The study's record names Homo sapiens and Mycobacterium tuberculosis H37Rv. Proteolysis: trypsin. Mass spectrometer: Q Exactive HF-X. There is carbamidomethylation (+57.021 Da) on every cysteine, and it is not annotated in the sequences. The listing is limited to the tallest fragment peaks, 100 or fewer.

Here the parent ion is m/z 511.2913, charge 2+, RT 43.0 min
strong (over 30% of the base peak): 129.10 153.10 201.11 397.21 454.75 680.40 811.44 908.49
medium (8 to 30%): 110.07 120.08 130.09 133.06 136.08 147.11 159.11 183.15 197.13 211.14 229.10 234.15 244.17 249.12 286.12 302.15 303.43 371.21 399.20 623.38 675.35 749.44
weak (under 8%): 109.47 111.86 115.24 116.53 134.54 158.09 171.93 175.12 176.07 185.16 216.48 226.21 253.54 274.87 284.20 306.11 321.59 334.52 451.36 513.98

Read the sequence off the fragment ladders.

The 2+ precursor at m/z 511.2913 corresponds to a neutral mass of 1020.568 Da.

y series | from C-terminus | start H2O + H+ (19.018):
y1 147.11: +128.09 = K
y2 234.15: +87.04 = S
y3 397.21: +163.06 = Y
y5 623.38: +226.17 = possibly L/I + L/I
y6 680.40: +57.02 = G
y7 811.44: +131.04 = M
y8 908.49: +97.05 = P
Beyond the last y ion, up to the whole peptide (MH+): 113.09 = L/I

b series | from N-terminus | start H+ (1.007):
b2 211.14: +210.13 = possibly L/I + P
b4 399.20: +188.06 = possibly G + M, or S + T

Sequence with mass gaps: LPMG[gap 226.17]YSK. Leu and Ile weigh the same, so both are written L.

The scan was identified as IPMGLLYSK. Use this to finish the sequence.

Gap 226.17 -> LL (226.168)
The whole peptide comes to 1020.568 Da, against 1020.568 measured.

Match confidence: near certain, 99%
Peak identities: 129.10 y1-H2O, 130.09 y1-NH3, 136.08 imm Y, 147.11 y1, 183.15 a2, 201.11 int PM-CO, 211.14 b2, 229.10 int PM, 234.15 y2, 284.20 int GLL, 286.12 int PMG, 302.15 int MGL, 371.21 a4, 397.21 y3, 399.20 b4, 454.75 y8++, 623.38 y5, 675.35 int PMGLLY, 680.40 y6, 811.44 y7, 908.49 y8